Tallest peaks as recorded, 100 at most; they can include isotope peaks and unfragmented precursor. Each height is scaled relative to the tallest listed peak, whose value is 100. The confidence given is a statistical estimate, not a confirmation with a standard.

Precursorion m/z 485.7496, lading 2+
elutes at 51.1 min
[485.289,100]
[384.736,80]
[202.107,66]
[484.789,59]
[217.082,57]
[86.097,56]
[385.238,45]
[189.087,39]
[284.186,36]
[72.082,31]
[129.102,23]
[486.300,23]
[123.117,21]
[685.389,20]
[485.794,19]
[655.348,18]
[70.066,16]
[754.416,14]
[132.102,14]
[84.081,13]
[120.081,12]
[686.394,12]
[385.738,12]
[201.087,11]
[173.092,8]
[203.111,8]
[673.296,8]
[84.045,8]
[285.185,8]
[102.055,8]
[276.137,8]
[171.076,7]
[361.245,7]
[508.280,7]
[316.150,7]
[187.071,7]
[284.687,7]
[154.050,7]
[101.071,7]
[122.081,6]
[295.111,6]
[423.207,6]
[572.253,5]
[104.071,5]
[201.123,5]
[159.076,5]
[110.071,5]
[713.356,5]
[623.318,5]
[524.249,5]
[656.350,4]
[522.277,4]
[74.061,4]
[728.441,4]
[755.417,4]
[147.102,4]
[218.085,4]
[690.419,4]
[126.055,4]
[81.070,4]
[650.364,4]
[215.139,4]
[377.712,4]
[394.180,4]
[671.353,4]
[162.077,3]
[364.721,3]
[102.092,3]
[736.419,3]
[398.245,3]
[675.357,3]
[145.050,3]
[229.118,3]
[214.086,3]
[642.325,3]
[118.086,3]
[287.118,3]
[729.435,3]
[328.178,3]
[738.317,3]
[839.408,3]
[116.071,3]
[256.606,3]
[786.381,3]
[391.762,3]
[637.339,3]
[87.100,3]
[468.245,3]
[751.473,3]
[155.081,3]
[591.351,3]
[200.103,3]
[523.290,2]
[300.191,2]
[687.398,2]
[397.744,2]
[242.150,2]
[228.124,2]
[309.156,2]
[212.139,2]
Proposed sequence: SEVFM[Oxidation]KTL, 99%
Modifications: oxidation on M5 | Precursor error: +0.5 ppm | Intensity explained: 31% | Bond coverage: 5 of 7 | Protein's organism: Homo sapiens | Observed mass: 969.485 Da
Annotation:
72.082: imm. V
74.061: imm. T
84.045: imm. E-H2O
84.081: imm. K-NH3
86.097: imm. L/I
87.100: imm. L/I 13C
102.055: imm. E
120.081: imm. F
132.102: y1
189.087: a2
215.139: y2-H2O
217.082: b2
218.085: b2 13C
316.150: b3
328.178: y5²⁺
361.245: y3
377.712: y6²⁺
394.180: VFM[Oxidation] internal
423.207: FM[Oxidation]K internal
508.280: y4
522.277: VFM[Oxidation]K internal
591.351: y5-CH4SO
637.339: y5-H2O
655.348: y5
656.350: y5 13C
690.419: y6-CH4SO
754.416: y6
755.417: y6 13C

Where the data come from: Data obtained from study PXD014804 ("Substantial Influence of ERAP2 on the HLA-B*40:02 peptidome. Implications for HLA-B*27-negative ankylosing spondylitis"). The sample is from Homo sapiens. Recorded for this sample: strain: HMy2.C1R transfected with HLA-B*40:02; material: B lymphoblastoid cells; extract: HLA class I-bound peptides (W6/32 immunoaffinity, acid elution). These are peptides measured without any protease digest. Spectra were recorded on Q Exactive using HCD fragmentation.